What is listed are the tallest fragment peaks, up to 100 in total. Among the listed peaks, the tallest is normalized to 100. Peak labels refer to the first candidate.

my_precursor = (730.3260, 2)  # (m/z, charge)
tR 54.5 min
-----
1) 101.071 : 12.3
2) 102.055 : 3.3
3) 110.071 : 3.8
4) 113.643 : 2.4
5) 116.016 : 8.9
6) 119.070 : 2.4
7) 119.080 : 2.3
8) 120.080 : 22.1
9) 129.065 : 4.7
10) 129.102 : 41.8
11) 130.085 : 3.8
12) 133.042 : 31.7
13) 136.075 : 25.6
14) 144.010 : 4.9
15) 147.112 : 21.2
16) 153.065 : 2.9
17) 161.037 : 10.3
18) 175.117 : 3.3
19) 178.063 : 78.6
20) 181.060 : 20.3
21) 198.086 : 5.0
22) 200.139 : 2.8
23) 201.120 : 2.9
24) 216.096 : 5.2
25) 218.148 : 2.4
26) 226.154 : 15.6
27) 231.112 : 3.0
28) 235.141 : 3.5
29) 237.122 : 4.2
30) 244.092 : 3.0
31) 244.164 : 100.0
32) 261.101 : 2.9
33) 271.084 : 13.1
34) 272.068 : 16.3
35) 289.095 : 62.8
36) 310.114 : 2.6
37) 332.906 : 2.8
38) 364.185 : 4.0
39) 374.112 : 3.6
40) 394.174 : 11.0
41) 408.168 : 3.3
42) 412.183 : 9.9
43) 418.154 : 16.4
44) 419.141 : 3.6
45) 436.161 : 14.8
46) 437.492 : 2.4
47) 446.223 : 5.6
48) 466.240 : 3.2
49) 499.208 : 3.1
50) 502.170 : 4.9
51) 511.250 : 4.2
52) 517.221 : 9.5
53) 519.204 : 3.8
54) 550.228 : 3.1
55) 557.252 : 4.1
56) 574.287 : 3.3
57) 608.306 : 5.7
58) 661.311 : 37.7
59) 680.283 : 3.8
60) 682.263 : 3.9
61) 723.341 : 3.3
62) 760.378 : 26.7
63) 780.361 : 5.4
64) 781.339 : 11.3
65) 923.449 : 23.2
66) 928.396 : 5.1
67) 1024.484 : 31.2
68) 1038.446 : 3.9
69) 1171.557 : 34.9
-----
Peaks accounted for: y(1) +K at 147.11, y(2) +P at 244.16, y(4) +SD at 446.22, y(5) +Q at 574.29, y(6) +S at 661.31, y(7) +V at 760.38, y(8) +Y at 923.45, y(9) +T at 1024.48, y(10) +F at 1171.56, b(2) +C[Carbamidomethyl]Q at 289.10, b(3) +F at 436.16, y(1)-H2O at 129.10, y(1)-NH3 at 130.09, y(2)-H2O at 226.15, y(5)-NH3 at 557.25, b(2)-H2O at 271.08, b(2)-NH3 at 272.07, b(3)-H2O at 418.15, b(3)-NH3 at 419.14, b(4)-H2O at 519.20, b(5)-H2O at 682.26, b(6)-H2O at 781.34, a(1) at 133.04, a(2) at 261.10, a(3) at 408.17, int. SQ-H2O at 198.09, int. SQ at 216.10, int. TYV at 364.19, int. FTY-H2O at 394.17, int. FTY at 412.18, int. FTYV at 511.25, immonium Q at 101.07, immonium F at 120.08, immonium Y at 136.08
Peptide call: C[Carbamidomethyl]QFTYVSQSDPK
How sure: 99%
Modifications: carbamidomethylation on C1
Molecular formula: C63H94N16O22S
Theoretical neutral mass: 1458.6449 Da
Mass error: -5.1 ppm
Intensity explained: 73%
Backbone bonds with an ion: 9 of 11
From protein: START domain-containing protein 10 (MEDL_27937, A0A8S3S0A9)
Residues: 162-173
Neutral mass: 1458.637 Da
Stretches of unproven order: C1-Q2, S9-D10

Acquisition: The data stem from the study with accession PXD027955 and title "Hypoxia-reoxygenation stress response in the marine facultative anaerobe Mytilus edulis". Biological source: Mytilus edulis. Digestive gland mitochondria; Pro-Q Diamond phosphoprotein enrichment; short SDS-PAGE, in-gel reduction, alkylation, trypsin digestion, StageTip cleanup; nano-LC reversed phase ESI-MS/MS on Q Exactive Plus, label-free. Sample details: material: digestive gland mitochondria; extract: phosphoprotein enrichment; treatment: normoxic control. Digestion protease: trypsin.